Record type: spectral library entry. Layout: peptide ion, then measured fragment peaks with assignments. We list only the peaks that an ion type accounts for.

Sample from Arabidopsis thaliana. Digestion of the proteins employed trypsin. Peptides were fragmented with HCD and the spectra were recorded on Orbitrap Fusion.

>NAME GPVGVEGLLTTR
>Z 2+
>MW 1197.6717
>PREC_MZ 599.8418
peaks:
86.096 : 14% Imm-L/I; 127.086 : 62% a2; 155.081 : 100% b2; 175.119 : 8% y1; 226.154 : 22% a3;
236.138 : 11% b3-18; 254.149 : 23% b3; 283.178 : 10% a4; 311.171 : 23% b4; 377.216 : 7% y3;
382.244 : 31% a5; 410.239 : 9% b5; 490.294 : 11% y4; 660.403 : 48% y6; 771.433 : 5% y7-18;
789.444 : 70% y7; 888.514 : 12% y8; 945.532 : 62% y9; 1044.603 : 11% y10
END
ID confidence: 0.99

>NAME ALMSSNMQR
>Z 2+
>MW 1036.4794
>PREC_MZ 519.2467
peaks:
86.096 : 47% Imm-L/I; 104.052 : 37% Imm-M; 112.087 : 7% Imm-R-17; 157.133 : 82% a2; 175.119 : 17% y1;
185.128 : 34% b2; 191.085 : 6% internal MS-28; 219.078 : 5% internal MS; 303.175 : 5% y2; 353.153 : 5% y6-17^2+;
434.217 : 7% y3; 548.260 : 7% y4; 635.291 : 36% y5; 704.319 : 4% y6-18; 722.325 : 100% y6;
853.365 : 98% y7
END
ID confidence: 0.99